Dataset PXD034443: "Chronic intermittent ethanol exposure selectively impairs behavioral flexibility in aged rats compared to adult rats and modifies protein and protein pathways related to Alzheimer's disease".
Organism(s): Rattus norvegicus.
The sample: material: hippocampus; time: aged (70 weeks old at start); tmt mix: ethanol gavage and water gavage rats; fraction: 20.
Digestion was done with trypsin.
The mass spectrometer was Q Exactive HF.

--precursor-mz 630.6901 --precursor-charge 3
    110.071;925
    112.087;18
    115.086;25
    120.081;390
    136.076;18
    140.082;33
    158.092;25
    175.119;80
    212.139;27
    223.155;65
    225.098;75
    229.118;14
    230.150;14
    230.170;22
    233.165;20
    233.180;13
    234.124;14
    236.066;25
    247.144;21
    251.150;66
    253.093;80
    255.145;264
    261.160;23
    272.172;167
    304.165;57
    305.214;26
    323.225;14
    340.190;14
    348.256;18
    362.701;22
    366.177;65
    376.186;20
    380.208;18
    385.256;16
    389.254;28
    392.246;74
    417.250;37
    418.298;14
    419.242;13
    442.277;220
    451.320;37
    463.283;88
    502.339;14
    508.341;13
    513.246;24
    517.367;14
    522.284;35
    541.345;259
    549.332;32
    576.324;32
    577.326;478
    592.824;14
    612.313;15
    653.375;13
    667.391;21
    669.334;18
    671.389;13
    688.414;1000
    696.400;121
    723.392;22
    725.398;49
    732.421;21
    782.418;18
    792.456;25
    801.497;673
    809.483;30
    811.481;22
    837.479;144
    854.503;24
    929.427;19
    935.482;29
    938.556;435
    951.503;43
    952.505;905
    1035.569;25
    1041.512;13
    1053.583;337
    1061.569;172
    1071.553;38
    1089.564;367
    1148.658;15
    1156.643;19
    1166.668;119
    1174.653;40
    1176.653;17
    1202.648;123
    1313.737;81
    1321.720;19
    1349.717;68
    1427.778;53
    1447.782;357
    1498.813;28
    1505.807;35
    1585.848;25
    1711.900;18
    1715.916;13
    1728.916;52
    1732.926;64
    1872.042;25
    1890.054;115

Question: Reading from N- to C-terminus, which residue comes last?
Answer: R = arginine.

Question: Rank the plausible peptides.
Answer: [TMTpro]-SANFLDHLFVGIPR (almost certain)

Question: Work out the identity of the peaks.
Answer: 110.071 is imm H; 112.087 is imm R-NH3; 120.081 is imm F; 158.092 is y1-NH3; 175.119 is y1; 223.155 is internal-HL-CO; 225.098 is internal-DH-CO; 229.118 is internal-LD; 233.165 is internal-FL-CO; 247.144 is internal-FV; 251.150 is internal-HL; 253.093 is internal-DH; 255.145 is y2-NH3; 261.160 is internal-FL; 272.172 is y2; 304.165 is internal-FVG; 305.214 is intact tag; 366.177 is internal-LDH; 376.186 is internal-FLD; 385.256 is y3; 392.246 is b1; 417.250 is internal-LFVG; 442.277 is y4; 463.283 is b2; 513.246 is internal-FLDH; 541.345 is y5; 549.332 is a3; 577.326 is b3; 592.824 is b8-H2O^2; 671.389 is y6-NH3; 688.414 is y6; 801.497 is y7; 809.483 is a5; 837.479 is b5; 935.482 is b6-NH3; 938.556 is y8; 952.505 is b6; 1035.569 is y9-H2O; 1053.583 is y9; 1061.569 is a7; 1071.553 is b7-H2O; 1089.564 is b7; 1148.658 is y10-H2O; 1166.668 is y10; 1174.653 is a8; 1202.648 is b8; 1313.737 is y11; 1321.720 is a9; 1349.717 is b9; 1427.778 is y12; 1498.813 is y13; 1505.807 is b11; 1890.054 is precursor

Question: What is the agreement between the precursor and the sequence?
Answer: Theory gives m/z 630.6901; the error is then 0.0 ppm.